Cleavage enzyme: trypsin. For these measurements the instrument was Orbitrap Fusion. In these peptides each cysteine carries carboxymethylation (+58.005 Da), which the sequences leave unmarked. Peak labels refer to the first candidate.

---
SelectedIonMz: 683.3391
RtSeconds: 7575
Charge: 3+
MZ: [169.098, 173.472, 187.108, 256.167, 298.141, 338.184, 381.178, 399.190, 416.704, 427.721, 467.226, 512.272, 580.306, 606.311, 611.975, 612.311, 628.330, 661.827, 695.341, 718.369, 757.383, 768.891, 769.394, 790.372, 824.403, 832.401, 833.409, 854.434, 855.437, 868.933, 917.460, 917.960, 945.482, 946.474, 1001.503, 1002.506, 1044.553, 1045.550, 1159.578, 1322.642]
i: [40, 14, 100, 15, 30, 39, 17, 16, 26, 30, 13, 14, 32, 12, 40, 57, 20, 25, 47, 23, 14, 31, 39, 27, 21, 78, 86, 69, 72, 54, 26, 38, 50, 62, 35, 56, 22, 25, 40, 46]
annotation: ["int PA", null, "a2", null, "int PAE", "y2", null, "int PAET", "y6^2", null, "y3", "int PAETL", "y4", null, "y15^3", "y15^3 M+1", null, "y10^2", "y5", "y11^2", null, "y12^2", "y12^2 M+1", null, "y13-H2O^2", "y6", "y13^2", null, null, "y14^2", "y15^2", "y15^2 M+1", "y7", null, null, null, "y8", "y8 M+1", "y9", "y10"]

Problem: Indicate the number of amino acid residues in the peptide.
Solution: 17 amino acid residues.

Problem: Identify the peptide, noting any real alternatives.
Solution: DVPAETLYDVLHDIEYR (99%)